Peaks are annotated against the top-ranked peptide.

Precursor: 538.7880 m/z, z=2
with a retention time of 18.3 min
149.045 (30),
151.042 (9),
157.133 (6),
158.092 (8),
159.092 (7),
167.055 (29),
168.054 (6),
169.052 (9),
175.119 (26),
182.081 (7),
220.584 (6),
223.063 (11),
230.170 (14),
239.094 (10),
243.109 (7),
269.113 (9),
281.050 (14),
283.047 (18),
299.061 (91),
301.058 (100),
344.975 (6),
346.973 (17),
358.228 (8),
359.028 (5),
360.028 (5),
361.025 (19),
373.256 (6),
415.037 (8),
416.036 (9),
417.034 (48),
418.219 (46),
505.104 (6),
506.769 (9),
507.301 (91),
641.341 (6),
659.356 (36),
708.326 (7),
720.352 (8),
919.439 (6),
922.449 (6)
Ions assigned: 158.092: y_1-NH3, 159.092: immonium W, 175.119: y_1, 230.170: tag ion, 358.228: b_1, 418.219: y_3, 641.341: b_4-H2O, 659.356: b_4
Shortlist: {"[TMT6plex]-QVSDWGR": "95%"}
Modifications: a TMT 6/10/11-plex tag on the N-terminus; Elemental formula: C44[13C]4H74N13[15N]O14; Calculated monoisotopic mass: 1075.5613 Da; Intensity explained: 20%; From protein: DNA-protecting protein DprA (dprA, A0A6P1ZF67); Taxon: Oceanidesulfovibrio marinus; Observed mass: 1075.561 Da

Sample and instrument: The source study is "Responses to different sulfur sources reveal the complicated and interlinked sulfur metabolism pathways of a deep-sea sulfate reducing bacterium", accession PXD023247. The material is from Oceanidesulfovibrio marinus. Sample details: run type: fraction series; strain: CS1; material: cells. Peptides were generated by digestion with trypsin. Instrument = Q Exactive Plus; fragmentation = HCD.